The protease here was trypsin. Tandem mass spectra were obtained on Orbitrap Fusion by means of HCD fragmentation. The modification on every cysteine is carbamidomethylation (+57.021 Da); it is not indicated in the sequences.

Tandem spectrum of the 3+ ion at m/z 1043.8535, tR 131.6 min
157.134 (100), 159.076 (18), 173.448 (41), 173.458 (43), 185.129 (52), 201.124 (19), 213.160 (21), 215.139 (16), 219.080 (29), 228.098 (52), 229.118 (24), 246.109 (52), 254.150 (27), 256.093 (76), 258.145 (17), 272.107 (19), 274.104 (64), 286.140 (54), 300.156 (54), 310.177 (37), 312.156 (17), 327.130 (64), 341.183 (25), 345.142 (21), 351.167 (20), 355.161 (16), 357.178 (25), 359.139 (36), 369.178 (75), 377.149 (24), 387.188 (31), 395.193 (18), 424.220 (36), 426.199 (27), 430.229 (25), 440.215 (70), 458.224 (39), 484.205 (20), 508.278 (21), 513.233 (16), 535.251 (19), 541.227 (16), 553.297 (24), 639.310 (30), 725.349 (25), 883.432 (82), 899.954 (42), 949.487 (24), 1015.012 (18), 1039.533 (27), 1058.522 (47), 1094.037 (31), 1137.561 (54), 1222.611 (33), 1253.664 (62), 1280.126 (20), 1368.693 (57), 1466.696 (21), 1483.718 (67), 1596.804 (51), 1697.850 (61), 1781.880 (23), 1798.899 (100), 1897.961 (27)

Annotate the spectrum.
y2 (310.177); y3 (424.220); y5 (639.310); y7 (883.432); y8 (1039.533); y10 (1253.664); y11 (1368.693); y12 (1483.718); y13 (1596.804); y14 (1697.850); y15 (1798.899); y15++ (899.954); y16 (1897.961); y16++ (949.487); y17++ (1015.012); y18++ (1058.522); y19++ (1094.037); y20++ (1137.561); y22++ (1222.611); y23++ (1280.126); b2 (185.129); b3 (300.156); b4 (357.178); b5 (458.224); y4-NH3 (535.251); y12-NH3 (1466.696); y15-NH3 (1781.880); b5-H2O (440.215); b6-H2O (553.297); b8-H2O (725.349); a2 (157.134); a5 (430.229); int(GT) (159.076); int(LS) (201.124); int(TL) (215.139); int(SM) (219.080); int(SAS-H2O) (228.098); int(LD) (229.118); int(SAS) (246.109); int(DGT-H2O) (256.093); int(GLS) (258.145); int(DGT) (274.104); int(LDG) (286.140); int(SASM) (377.149); int(LDGT) (387.188)

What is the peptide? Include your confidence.
ALDGTLDGLSASMVTTLDDTLRPFSQNYK
Confidence: 0.99

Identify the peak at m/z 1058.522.
m/z 1058.522 is labelled y18++, which refers to the last 18 residues (SMVTTLDDTLRPFSQNYK), charge 2+.

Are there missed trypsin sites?
None.